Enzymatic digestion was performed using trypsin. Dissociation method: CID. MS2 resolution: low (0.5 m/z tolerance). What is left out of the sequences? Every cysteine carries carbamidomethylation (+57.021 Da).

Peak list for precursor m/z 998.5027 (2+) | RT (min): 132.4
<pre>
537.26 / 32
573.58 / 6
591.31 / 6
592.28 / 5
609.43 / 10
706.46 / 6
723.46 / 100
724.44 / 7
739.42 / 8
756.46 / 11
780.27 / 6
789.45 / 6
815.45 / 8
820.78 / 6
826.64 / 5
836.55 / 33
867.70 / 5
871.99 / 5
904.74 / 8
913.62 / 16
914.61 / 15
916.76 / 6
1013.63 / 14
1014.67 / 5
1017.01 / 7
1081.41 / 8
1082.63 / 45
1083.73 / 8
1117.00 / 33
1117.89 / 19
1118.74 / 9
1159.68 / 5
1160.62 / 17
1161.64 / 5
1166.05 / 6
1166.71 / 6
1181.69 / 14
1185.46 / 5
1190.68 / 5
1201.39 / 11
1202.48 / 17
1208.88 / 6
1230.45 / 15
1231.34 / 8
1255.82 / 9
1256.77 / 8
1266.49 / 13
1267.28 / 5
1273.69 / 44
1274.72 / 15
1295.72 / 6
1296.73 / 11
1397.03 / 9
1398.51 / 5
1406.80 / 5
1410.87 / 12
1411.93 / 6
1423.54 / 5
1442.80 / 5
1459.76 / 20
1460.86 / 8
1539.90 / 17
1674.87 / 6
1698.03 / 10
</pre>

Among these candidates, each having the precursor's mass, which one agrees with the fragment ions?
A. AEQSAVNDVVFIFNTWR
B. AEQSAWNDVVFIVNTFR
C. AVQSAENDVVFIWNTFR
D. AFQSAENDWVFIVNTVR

C, that is, AVQSAENDVVFIWNTFR.

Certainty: almost certain
Ions assigned:
537.26 y4
723.46 y5
836.55 y6
1082.63 y8
1181.69 y9
591.31 y9++
1296.73 y10
1410.87 y11
1539.90 y12
1698.03 y14
913.62 y15++
815.45 b8
1013.63 b10
1160.62 b11
1273.69 b12
1459.76 b13
1674.87 b15
904.74 y15-H2O++
1255.82 b12-H2O
1442.80 b13-NH3
724.44 y5 13C
1014.67 b10 13C
1083.73 y8 13C
1161.64 b11 13C
1256.77 b12-H2O 13C
1274.72 b12 13C
1411.93 y11 13C
1460.86 b13 13C